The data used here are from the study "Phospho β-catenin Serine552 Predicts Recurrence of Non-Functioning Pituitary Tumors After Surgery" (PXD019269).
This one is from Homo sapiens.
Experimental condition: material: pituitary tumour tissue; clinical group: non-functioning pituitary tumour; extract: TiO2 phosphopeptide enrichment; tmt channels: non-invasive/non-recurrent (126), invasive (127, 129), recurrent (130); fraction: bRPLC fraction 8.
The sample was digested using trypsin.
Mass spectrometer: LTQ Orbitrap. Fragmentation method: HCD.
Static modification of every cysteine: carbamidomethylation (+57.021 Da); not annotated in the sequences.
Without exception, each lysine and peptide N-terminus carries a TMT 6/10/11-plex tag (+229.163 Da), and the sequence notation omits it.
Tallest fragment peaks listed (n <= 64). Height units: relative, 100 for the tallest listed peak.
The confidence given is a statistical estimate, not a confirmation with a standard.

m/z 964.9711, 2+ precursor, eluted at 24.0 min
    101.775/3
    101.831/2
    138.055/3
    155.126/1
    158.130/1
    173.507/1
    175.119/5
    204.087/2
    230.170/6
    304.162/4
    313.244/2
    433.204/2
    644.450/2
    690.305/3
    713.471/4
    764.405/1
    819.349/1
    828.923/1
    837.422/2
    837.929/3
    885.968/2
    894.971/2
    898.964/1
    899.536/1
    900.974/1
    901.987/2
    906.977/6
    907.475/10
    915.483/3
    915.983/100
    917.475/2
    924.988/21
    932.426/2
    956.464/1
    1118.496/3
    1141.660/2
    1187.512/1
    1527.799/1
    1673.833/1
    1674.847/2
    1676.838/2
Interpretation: GKS[+79.9663]GELEQEEER - 99%
Calculated mass: 1927.9294 Da | Mass error: -0.9 ppm | Bonds covered: 8 of 11 | Protein: Chromogranin-A (CHGA, P10645) | Position in protein: 320-331 | Termini: one end was not made by the enzyme | Residues whose order the peaks leave open: G1-K2, G4-E5, Q8-E9
Interpreted peaks: y1 = 175.119, y2 = 304.162, y3 = 433.204, y5 = 690.305, y6 = 819.349, y7 = 932.426, y9 = 1118.496, b2 = 644.450, y10-H3PO4 = 1187.512, b3-H3PO4 = 713.471, b5-H3PO4 = 899.536, b7-H3PO4 = 1141.660, b10-H3PO4 = 1527.799, b10-H3PO4(2+) = 764.405, b11-H3PO4(2+) = 828.923, p-H3PO4(2+) = 915.983, p-NH3(2+) = 956.464, tag ion = 230.170